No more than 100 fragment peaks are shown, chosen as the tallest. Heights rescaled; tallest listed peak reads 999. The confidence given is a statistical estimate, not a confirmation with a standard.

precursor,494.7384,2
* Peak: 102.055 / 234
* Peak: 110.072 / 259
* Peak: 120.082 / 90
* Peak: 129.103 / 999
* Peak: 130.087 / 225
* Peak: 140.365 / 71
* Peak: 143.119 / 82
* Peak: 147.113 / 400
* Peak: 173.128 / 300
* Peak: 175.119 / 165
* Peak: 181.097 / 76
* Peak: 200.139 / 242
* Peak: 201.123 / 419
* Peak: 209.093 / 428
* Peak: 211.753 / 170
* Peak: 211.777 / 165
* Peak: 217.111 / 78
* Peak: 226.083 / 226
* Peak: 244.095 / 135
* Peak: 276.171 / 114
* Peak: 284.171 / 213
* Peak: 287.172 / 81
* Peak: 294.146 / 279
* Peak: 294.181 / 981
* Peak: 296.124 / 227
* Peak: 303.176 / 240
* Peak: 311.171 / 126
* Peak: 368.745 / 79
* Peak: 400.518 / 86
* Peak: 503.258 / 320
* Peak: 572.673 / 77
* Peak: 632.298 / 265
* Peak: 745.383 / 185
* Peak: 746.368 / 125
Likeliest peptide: ENLEAEQR
Conf.: 0.99
Chemical formula: C39H65N13O17 | Explained intensity: 22% | Backbone bonds with an ion: 5 of 7 | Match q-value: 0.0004 | Protein match: Uncharacterized HTH-type transcriptional regulator YdgC (ydgC, P96701) | Protein positions: 129-136 | Taxon: Bacillus subtilis | Precursor neutral mass: 987.462 Da
Labelled peaks:
y4 503.26
y5 632.30
y2 303.18
a1 102.06
b2-H2O 226.08
y6 745.38
y1 175.12
b2 244.10

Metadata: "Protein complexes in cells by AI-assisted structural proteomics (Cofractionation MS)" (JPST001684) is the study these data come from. The material is from Bacillus subtilis subsp. subtilis str. 168. The sample: strain: 168. The digest was prepared with trypsin. Instrument: Q Exactive.